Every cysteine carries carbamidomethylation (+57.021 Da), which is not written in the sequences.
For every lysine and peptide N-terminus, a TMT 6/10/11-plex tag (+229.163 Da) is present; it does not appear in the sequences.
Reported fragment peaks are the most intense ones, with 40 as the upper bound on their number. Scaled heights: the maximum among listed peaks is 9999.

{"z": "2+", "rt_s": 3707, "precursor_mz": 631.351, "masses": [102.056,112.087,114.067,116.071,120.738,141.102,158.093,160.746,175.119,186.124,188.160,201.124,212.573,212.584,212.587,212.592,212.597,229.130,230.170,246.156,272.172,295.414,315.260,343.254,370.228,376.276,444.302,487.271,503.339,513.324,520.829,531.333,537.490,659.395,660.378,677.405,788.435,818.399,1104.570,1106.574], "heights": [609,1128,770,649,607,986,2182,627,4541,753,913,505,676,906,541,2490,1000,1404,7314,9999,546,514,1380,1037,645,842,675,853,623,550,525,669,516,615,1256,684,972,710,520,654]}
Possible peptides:
* LTSEQIDAR - 99%
Chemical formula: C50[13C]4H93N14[15N]O19
Monoisotopic mass: 1260.6877 Da
Protein: Cullin-5 (Cul5, Q9VAQ0)
Observed mass: 1260.687 Da
Fragment annotation:
* 246.16 = y2
* 230.17 = tag ion
* 175.12 = y1
* 158.09 = y1-17
* 229.13 = y2-17
* 315.26 = a1
* 660.38 = b4
* 112.09 = Imm-R-17
* 343.25 = b1
* 788.44 = b5
* 818.40 = y7
* 444.30 = b2
* 531.33 = b3
* 503.34 = a3
* 102.06 = Imm-E
* 513.32 = b3-18

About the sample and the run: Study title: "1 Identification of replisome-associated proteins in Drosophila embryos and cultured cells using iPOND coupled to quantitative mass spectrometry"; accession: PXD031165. Sample organism: Drosophila melanogaster. The protease used was trypsin. Note that fragmentation was by HCD.